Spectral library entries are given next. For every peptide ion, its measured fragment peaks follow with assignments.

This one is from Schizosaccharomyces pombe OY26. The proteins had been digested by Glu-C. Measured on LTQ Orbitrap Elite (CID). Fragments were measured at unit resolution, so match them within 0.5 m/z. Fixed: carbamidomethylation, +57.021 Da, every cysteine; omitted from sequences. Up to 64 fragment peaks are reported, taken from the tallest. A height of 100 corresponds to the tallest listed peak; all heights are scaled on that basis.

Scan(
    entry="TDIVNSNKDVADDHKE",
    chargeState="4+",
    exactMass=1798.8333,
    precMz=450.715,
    msms=[(129.0, 2), (171.0, 4), (185.2, 3), (189.0, 3, "a2"), (201.1, 2), (213.2, 3), (217.0, 8, "b2"), (264.7, 5), (322.1, 2), (330.3, 2), (345.0, 1), (346.2, 1), (357.8, 3), (365.3, 4), (391.3, 2), (396.8, 4), (401.2, 2), (407.3, 7), (410.1, 1), (413.3, 3, "y3"), (414.9, 12), (419.8, 3), (458.1, 3), (474.5, 2), (479.6, 1), (485.3, 6), (491.1, 34, "y13³⁺"), (492.2, 2), (493.9, 2), (496.5, 2), (509.7, 2), (522.9, 5), (528.9, 100, "y9²⁺ or y14³⁺"), (530.1, 3), (534.3, 5), (543.6, 1), (552.7, 2), (555.6, 2), (557.8, 2), (559.1, 5), (559.9, 6), (561.3, 6), (567.2, 36, "y15³⁺"), (586.5, 1), (601.0, 3), (602.3, 2), (604.2, 2), (612.8, 3), (620.6, 1), (621.6, 1), (629.5, 8, "y11²⁺"), (643.3, 4, "y5"), (644.4, 1, "y5+i"), (658.3, 2), (662.5, 1), (677.3, 2), (678.0, 7), (686.6, 35, "y12²⁺"), (687.5, 5), (714.3, 3, "y6"), (718.9, 2), (727.1, 2), (736.4, 13), (771.4, 2)]
)
Match probability: 0.99

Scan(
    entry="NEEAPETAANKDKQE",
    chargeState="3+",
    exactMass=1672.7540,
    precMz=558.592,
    msms=[(181.2, 2), (199.0, 2), (209.1, 3), (216.0, 3, "a2"), (226.0, 4), (227.0, 3), (244.0, 7, "b2"), (245.1, 2), (258.0, 2), (338.1, 1), (339.1, 4), (356.2, 2), (373.1, 5, "b3"), (382.1, 2), (396.0, 1), (404.2, 2), (408.3, 2), (410.0, 2), (410.9, 10, "y11³⁺"), (416.6, 2), (427.2, 1), (436.4, 2), (444.2, 3, "b4"), (452.0, 2), (454.7, 1), (462.7, 3), (463.5, 2), (471.8, 3), (475.4, 2), (476.0, 2), (484.3, 3), (485.0, 6), (492.0, 2), (493.6, 2), (498.7, 2), (501.1, 2), (503.0, 5, "y9²⁺"), (503.9, 2), (508.4, 2), (509.2, 2), (512.4, 6), (513.3, 2), (514.7, 3), (518.4, 5), (521.3, 5), (524.2, 11, "b5-NH3"), (525.7, 2), (527.4, 16), (528.6, 2), (531.5, 6), (532.5, 2), (567.1, 3), (607.3, 3), (616.0, 67, "y11²⁺"), (617.0, 2), (643.0, 5), (651.5, 54, "y12²⁺"), (707.0, 31, "y13-H2O²⁺"), (716.0, 100, "y13²⁺"), (717.1, 2), (771.4, 2), (780.8, 5), (785.5, 14), (832.4, 2)]
)
Match probability: 0.99

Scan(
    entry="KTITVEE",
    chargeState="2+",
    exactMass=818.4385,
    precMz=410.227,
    msms=[(128.9, 8), (129.9, 12), (148.0, 44, "y1"), (215.0, 14), (241.1, 11), (243.1, 11), (258.1, 9), (259.1, 56, "y2-H2O"), (277.0, 22, "y2"), (299.3, 5), (313.5, 5), (330.5, 7), (335.2, 5), (336.6, 14), (338.1, 6), (339.2, 7), (343.2, 21, "b3"), (350.1, 5), (359.0, 6), (364.0, 7), (365.9, 5), (367.3, 5), (374.1, 15), (375.1, 6), (376.2, 10, "y3"), (378.0, 7), (379.2, 28), (383.1, 12), (426.3, 10, "b4-H2O"), (444.2, 9, "b4"), (448.3, 8), (459.2, 6, "y4-H2O"), (469.5, 7), (472.2, 5), (474.9, 14), (477.2, 21, "y4"), (478.2, 10), (479.9, 6), (484.0, 16), (486.1, 5), (496.5, 9), (497.6, 15), (499.5, 7), (500.8, 8), (502.2, 5), (505.8, 9), (523.0, 6), (525.2, 10, "b5-H2O"), (540.3, 5), (541.4, 21), (543.4, 64, "b5"), (544.4, 10, "b5+i"), (550.0, 5), (561.3, 14), (577.3, 41), (578.5, 7), (590.2, 5, "y5"), (631.3, 11), (654.3, 11, "b6-H2O"), (660.7, 6), (672.4, 100, "b6"), (673.4, 19, "b6+i"), (706.3, 12), (718.4, 5)]
)
Match probability: 0.99

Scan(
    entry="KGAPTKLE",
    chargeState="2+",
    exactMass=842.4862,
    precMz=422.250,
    msms=[(128.9, 40), (130.1, 14), (148.0, 32, "y1"), (169.0, 11, "b2-NH3"), (240.1, 13, "b3-NH3"), (261.1, 39, "y2"), (322.1, 16), (325.3, 11), (327.1, 30), (331.2, 80), (332.1, 16), (334.7, 18), (339.9, 67), (348.2, 12), (349.0, 40), (351.5, 11), (357.5, 16), (358.4, 10), (363.2, 10), (366.6, 11), (369.5, 10), (376.0, 15), (377.9, 15), (378.7, 18), (381.3, 16), (384.0, 11), (384.9, 11), (385.9, 27), (387.1, 10), (389.0, 17), (390.1, 16), (392.7, 12), (394.3, 14), (396.0, 10), (397.3, 14), (440.3, 10), (455.3, 36, "b5"), (461.3, 11), (490.4, 10, "y4"), (492.1, 19), (493.2, 17), (503.7, 12), (504.7, 16), (512.3, 12), (513.9, 29), (527.7, 10), (541.1, 15), (550.3, 22), (551.4, 21), (566.3, 12, "b6-NH3"), (567.3, 10), (568.3, 34), (569.3, 14), (583.3, 48, "b6"), (584.5, 18, "b6+i"), (587.4, 74, "y5"), (588.6, 16, "y5+i"), (657.2, 11), (658.4, 16, "y6"), (678.5, 16), (696.4, 21, "b7"), (697.4, 10, "b7+i"), (715.4, 100, "y7"), (716.4, 27, "y7+i")]
)
Match probability: 0.99

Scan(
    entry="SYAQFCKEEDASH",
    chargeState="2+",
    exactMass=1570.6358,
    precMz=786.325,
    msms=[(223.1, 12, "a2"), (243.0, 8, "y2"), (251.1, 19, "b2"), (314.1, 19, "y3"), (322.1, 15, "b3"), (429.3, 18), (436.1, 8), (540.1, 18, "y5-H2O"), (552.2, 8), (558.1, 15, "y5"), (559.2, 8), (562.1, 9), (579.2, 8, "b5-H2O"), (597.1, 10, "b5"), (608.4, 9), (617.1, 43), (618.2, 11), (625.9, 14, "y10²⁺"), (652.4, 16, "y11-H2O²⁺"), (660.3, 10), (661.4, 100, "y11²⁺"), (669.1, 16, "y6-H2O"), (687.2, 31, "y6"), (688.3, 7, "y6+i"), (712.1, 8), (722.1, 7), (733.3, 8), (741.1, 13), (742.9, 11, "y12²⁺"), (757.1, 8, "b6"), (815.3, 27, "y7"), (816.2, 13, "y7+i"), (820.2, 18), (880.3, 12), (949.3, 8), (957.3, 13, "y8-H2O"), (958.3, 20, "y8-NH3"), (967.5, 7), (968.5, 7), (975.3, 65, "y8"), (976.3, 24, "y8+i"), (996.3, 7, "b8-H2O"), (1008.3, 17), (1014.2, 18, "b8"), (1079.4, 8), (1104.4, 14, "y9-H2O"), (1122.4, 74, "y9"), (1123.4, 40, "y9+i"), (1143.4, 16, "b9"), (1144.6, 7, "b9+i"), (1166.4, 12), (1167.4, 7), (1233.5, 10, "y10-NH3"), (1250.5, 14, "y10"), (1258.5, 43, "b10"), (1259.5, 28, "b10+i"), (1321.5, 14, "y11"), (1322.5, 9, "y11+i"), (1329.5, 18, "b11"), (1330.4, 13, "b11+i"), (1398.4, 19, "b12-H2O"), (1399.5, 13), (1416.5, 37, "b12"), (1417.6, 21, "b12+i")]
)
Match probability: 0.99